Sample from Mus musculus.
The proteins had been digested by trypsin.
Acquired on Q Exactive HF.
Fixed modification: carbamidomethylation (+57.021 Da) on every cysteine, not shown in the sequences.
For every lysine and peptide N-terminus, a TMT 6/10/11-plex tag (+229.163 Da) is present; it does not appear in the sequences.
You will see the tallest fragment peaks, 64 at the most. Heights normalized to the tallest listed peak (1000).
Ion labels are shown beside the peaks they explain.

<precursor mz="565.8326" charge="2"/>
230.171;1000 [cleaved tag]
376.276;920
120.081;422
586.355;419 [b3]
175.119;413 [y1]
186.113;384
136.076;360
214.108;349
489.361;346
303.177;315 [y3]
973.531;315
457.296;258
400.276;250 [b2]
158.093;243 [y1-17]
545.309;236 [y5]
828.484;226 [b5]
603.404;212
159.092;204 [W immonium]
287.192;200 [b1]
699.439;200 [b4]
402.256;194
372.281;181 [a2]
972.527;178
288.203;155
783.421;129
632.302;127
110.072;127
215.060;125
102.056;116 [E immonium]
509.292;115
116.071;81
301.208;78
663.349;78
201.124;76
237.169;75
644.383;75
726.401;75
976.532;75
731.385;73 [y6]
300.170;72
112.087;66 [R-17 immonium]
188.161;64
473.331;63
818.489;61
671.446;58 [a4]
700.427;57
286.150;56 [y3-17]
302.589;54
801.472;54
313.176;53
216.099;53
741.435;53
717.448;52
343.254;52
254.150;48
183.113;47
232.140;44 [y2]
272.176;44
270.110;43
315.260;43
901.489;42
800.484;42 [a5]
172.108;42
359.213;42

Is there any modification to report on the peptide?
None.

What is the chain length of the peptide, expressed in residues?
The peptide has 8 residues.

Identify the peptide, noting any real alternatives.
GIWLEAGR
Probability: 99%
Other candidates: none

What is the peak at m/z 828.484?
Assignment for m/z 828.484: b5, i.e. the first 5 residues (GIWLE), charge 1+.

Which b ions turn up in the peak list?
b1, b2, b3, b4 and b5.

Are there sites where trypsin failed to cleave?
It has none.

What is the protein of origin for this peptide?
Talin-2 (Tln2, Q71LX4), residues 61 to 68.